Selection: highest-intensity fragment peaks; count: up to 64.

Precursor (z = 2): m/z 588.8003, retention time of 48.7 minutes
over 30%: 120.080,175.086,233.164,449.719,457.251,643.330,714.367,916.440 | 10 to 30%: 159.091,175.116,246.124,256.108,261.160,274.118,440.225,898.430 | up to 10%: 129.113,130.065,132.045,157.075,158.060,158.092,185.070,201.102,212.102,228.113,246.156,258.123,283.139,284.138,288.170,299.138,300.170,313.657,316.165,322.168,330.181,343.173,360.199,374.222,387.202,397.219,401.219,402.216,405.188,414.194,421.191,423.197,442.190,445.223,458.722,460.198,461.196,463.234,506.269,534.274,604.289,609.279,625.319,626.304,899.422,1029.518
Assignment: FLW[Oxidation]AWPNAR
ID confidence: 45%
Other possibilities: FIW[Oxidation]AWPNAR (45%)
These differ only by I and L, which have the same mass.
Measured neutral mass: 1175.586 Da
Marked peaks for the leading candidate: 120.08 is immonium F | 129.11 is immonium R | 158.09 is y1-17 | 159.09 is immonium W | 212.10 is int. PN | 233.16 is a2 | 246.12 is int. W[Oxidation]A-28 | 246.16 is y2 | 258.12 is int. AW | 261.16 is b2 | 274.12 is int. W[Oxidation]A | 283.14 is int. PNA | 284.14 is int. WP | 288.17 is int. LW[Oxidation]-28 | 313.66 is y5-17^2+ | 316.17 is int. LW[Oxidation] | 322.17 is y5^2+ | 343.17 is y3-17 | 360.20 is y3 | 387.20 is int. LW[Oxidation]A | 440.23 is y4-17 | 445.22 is b3-18 | 457.25 is y4 | 458.72 is y7^2+ | 460.20 is int. W[Oxidation]AW | 463.23 is b3 | 534.27 is b4 | 626.30 is y5-17 | 643.33 is y5 | 714.37 is y6 | 899.42 is y7-17 | 916.44 is y7 | 1029.52 is y8

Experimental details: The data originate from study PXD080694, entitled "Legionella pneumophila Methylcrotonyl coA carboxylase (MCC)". Species in the dataset: Legionella pneumophila subsp. pneumophila and Legionella pneumophila subsp. pneumophila str. Philadelphia 1. The sample: strain: Philadelphia 1 (ATCC 33152); extract: StrepXT affinity purification, SDS-PAGE gel band. Digestion was done with trypsin. Instrument used: Orbitrap Exploris 240.